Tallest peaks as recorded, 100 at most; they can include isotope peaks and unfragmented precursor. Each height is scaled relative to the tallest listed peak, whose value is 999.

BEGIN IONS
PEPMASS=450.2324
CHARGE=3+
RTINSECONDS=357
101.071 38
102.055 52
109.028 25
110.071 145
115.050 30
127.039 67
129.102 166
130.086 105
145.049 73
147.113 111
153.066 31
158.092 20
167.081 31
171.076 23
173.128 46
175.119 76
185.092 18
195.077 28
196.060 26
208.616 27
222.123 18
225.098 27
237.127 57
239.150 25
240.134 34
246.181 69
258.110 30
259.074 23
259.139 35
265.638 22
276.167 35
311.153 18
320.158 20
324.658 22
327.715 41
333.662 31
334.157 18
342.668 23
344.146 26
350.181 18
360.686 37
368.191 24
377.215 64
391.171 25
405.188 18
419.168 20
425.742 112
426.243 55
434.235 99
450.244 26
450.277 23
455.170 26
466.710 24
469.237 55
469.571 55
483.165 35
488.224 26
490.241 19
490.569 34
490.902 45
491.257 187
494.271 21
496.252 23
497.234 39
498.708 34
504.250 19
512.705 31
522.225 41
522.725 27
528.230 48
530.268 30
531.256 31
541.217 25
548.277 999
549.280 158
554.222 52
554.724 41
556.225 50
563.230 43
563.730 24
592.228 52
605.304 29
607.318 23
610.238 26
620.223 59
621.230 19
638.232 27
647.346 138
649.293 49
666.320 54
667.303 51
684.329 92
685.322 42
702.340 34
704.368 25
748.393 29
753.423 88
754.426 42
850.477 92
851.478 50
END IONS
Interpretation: QKQESTVGGGTTR [0.99]
Mods: none
Molecular formula: C53H93N19O22
Bond coverage: 8 of 12
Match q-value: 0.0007
Marked peaks: 101.07 = a(1), 102.06 = Imm-E, 115.05 = internal-GG, 158.09 = y(1)-NH3, 175.12 = y(1), 208.62 = y(4)-H2O^2, 237.13 = y(5)-H2O^2, 239.15 = b(2)-H2O, 240.13 = b(2)-NH3, 258.11 = internal-QE, 259.14 = y(2)-NH3, 265.64 = y(6)-H2O^2, 276.17 = y(2), 342.67 = b(6)-H2O^2, 368.19 = b(3)-NH3, 377.22 = y(3), 434.24 = y(4), 491.26 = y(5), 496.25 = b(4)-H2O, 497.23 = b(4)-NH3, 530.27 = y(6)-H2O, 531.26 = y(6)-NH3, 548.28 = y(6), 549.28 = y(6) M+1, 647.35 = y(7), 684.33 = b(6)-H2O, 702.34 = b(6), 748.39 = y(8)

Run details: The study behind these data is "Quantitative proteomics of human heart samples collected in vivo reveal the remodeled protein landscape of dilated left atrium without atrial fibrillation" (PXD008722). This sample is of Homo sapiens origin. The sample: material: right atrium biopsy; clinical group: mitral valve regurgitation; fraction: 3. Digested with trypsin. Spectra were recorded on Q Exactive using HCD fragmentation.